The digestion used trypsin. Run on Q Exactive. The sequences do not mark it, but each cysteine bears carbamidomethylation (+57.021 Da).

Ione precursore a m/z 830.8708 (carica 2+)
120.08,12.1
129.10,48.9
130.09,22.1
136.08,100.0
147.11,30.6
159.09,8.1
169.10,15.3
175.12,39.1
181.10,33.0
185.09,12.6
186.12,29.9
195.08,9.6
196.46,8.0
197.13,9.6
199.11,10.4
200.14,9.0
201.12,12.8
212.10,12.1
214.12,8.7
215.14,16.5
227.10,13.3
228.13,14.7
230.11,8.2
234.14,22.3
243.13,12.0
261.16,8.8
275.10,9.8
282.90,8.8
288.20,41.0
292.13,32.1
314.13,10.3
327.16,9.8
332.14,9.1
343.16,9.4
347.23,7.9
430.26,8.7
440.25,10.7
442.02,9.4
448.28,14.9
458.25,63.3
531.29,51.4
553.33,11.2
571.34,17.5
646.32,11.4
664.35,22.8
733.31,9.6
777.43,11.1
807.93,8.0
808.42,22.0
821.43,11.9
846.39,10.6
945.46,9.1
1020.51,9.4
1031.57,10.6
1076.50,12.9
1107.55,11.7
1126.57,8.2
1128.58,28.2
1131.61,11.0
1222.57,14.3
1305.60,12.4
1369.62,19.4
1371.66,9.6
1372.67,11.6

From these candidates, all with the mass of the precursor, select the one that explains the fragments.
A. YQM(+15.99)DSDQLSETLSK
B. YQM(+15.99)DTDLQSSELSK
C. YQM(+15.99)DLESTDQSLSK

Answer A: YQM(+15.99)DSDQLSETLSK.

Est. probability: 99%
Fragment ions:
mz,ion
136.08,Y immonium
129.10,y1-H2O
292.13,b2
147.11,y1
664.35,y6
234.14,y2
130.09,y1-NH3
1369.62,y12
448.28,y4
1222.57,y11
1305.60,y12-CH4SO
1107.55,y10
777.43,y7
275.10,b2-NH3
1020.51,y9
430.26,y4-H2O
347.23,y3